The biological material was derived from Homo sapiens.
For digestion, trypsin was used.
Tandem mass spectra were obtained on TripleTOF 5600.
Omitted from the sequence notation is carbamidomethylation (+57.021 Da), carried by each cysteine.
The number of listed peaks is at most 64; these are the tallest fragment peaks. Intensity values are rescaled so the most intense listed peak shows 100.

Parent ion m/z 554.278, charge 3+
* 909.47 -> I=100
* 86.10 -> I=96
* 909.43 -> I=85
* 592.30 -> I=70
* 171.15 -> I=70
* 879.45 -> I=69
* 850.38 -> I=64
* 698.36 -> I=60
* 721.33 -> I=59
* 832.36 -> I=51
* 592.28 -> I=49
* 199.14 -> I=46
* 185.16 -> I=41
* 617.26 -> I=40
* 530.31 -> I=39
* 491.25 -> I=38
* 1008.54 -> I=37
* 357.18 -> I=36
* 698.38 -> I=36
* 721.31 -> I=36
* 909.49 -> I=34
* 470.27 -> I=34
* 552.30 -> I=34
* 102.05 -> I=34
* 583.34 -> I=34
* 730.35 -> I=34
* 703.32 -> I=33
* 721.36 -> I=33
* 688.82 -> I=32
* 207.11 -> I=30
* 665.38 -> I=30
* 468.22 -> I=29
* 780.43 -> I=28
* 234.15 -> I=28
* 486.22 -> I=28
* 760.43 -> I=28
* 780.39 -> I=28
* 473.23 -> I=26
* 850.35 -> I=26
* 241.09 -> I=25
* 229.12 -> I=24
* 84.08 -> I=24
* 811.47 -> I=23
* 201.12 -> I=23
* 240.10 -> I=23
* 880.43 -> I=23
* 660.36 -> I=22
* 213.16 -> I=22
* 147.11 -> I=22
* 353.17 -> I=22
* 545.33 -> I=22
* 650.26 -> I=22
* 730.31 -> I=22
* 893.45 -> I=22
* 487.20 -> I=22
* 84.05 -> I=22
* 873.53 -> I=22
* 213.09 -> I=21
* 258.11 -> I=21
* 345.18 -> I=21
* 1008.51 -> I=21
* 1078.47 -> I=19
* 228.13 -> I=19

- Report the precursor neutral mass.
  M = (m/z − 1.00728) × 3 = 1659.812 Da.

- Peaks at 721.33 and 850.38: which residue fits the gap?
  The gap is 129.05, which matches glutamate (E), residue mass 129.04.

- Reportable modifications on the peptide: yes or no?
  No, there is none to report.

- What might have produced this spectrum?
  1. LVEQLDIEETEQSK [confident]

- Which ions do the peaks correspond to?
    84.08 imm(K-NH3)
  86.10 imm(L/I)
  102.05 imm(E)
  147.11 y1
  185.16 a2
  213.16 b2
  234.15 y2
  345.18 y3-NH3
  357.18 int VEQ
  470.27 b4
  473.23 y4-H2O
  486.22 int EQLD
  487.20 int DIEE
  491.25 y4
  583.34 b5
  592.30 y5
  698.36 b6
  703.32 y6-H2O
  721.33 y6
  811.47 b7
  832.36 y7-H2O
  850.38 y7
  1078.47 y9

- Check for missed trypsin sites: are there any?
  Count: 0.

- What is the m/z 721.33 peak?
  Ion: y6. m/z: 721.33. Corresponds to the last 6 residues (ETEQSK), charge 1+.

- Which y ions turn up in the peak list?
  y1, y2, y4, y5, y6, y7 and y9.